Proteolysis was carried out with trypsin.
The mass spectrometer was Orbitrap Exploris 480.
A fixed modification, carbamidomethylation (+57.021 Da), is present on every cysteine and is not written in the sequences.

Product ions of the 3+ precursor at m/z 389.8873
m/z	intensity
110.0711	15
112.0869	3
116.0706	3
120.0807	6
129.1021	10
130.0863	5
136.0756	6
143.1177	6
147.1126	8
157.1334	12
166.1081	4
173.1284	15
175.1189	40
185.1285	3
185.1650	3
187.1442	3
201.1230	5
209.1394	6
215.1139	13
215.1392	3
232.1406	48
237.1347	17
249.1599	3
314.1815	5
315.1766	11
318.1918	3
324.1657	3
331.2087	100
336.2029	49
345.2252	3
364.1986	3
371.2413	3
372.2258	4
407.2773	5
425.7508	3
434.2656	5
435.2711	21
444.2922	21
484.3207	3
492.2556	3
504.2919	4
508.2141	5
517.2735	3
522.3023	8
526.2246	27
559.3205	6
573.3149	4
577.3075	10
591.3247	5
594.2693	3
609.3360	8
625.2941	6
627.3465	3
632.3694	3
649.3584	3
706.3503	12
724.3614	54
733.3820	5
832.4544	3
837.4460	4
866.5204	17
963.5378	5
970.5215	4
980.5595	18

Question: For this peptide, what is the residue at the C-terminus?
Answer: R (arginine).

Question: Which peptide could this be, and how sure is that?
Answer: VVHVSSDIVGR
Chance of being right: 0.99
Lower-ranked matches: none close

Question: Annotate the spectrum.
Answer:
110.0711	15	Imm-H
112.0869	3	Imm-R-NH3
116.0706	3	unassigned
120.0807	6	unassigned
129.1021	10	unassigned
130.0863	5	unassigned
136.0756	6	unassigned
143.1177	6	unassigned
147.1126	8	unassigned
157.1334	12	unassigned
166.1081	4	y(3)++
173.1284	15	unassigned
175.1189	40	y(1)
185.1285	3	unassigned
185.1650	3	unassigned
187.1442	3	unassigned
201.1230	5	unassigned
209.1394	6	int. VH-CO
215.1139	13	y(2)-NH3
215.1392	3	unassigned
232.1406	48	y(2)
237.1347	17	int. VH
249.1599	3	unassigned
314.1815	5	y(3)-NH3
315.1766	11	unassigned
318.1918	3	b(3)-H2O
324.1657	3	int. HVS
331.2087	100	y(3)
336.2029	49	b(3)
345.2252	3	unassigned
364.1986	3	unassigned
371.2413	3	unassigned
372.2258	4	unassigned
407.2773	5	a(4)
425.7508	3	unassigned
434.2656	5	unassigned
435.2711	21	b(4)
444.2922	21	y(4)
484.3207	3	unassigned
492.2556	3	unassigned
504.2919	4	b(5)-H2O
508.2141	5	unassigned
517.2735	3	unassigned
522.3023	8	b(5)
526.2246	27	unassigned
559.3205	6	y(5)
573.3149	4	unassigned
577.3075	10	unassigned
591.3247	5	b(6)-H2O
594.2693	3	unassigned
609.3360	8	b(6)
625.2941	6	unassigned
627.3465	3	unassigned
632.3694	3	unassigned
649.3584	3	unassigned
706.3503	12	b(7)-H2O
724.3614	54	b(7)
733.3820	5	y(7)
832.4544	3	y(8)
837.4460	4	b(8)
866.5204	17	unassigned
963.5378	5	unassigned
970.5215	4	unassigned
980.5595	18	unassigned

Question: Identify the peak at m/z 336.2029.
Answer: That peak, m/z 336.2029, is b(3): the first 3 residues (VVH), charge 1+.